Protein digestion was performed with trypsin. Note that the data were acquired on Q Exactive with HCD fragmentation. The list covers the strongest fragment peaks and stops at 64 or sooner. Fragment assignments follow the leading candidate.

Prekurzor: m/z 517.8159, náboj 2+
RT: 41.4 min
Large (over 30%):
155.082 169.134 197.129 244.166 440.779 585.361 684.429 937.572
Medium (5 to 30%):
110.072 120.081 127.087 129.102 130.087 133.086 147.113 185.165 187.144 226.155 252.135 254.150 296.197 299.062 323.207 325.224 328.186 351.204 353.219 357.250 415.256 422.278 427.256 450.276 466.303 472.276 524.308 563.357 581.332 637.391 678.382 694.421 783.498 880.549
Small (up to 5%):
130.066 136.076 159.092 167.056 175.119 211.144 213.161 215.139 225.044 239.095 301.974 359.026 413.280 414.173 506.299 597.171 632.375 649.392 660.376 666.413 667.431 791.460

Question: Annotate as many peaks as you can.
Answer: y2 244.166; y6 684.429; int. PV-CO 169.134; b2 155.082; y9 937.572; y8 2+ 440.779; y5 585.361; int. PV 197.129; y7 783.498; y3 357.250; y2-H2O 226.155; a2 127.087; a4 323.207; y1-H2O 129.102; y8 880.549; int. PVVID 524.308; b4 351.204; y1 147.113; b5 450.276; int. VID 328.186; y4 472.276; int. PVV 296.197; b7 678.382; int. GPV 254.150; b6 563.357; b3 252.135; int. VVID 427.256; int. PVVIDL 637.391; int. VI-CO 185.165; y1-NH3 130.087; int. GPVV 353.219; a5 422.278; int. LP 211.144; int. VI 213.161; y6-H2O 666.413; b7-H2O 660.376; b8 791.460

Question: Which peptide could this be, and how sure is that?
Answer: PGPVVIDLPK (confident)

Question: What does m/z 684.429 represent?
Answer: mz=684.429; ion=y6; description=the last 6 residues (VIDLPK), charge 1+

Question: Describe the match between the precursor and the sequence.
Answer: Theoretical m/z 517.8159; mass error +0.1 ppm.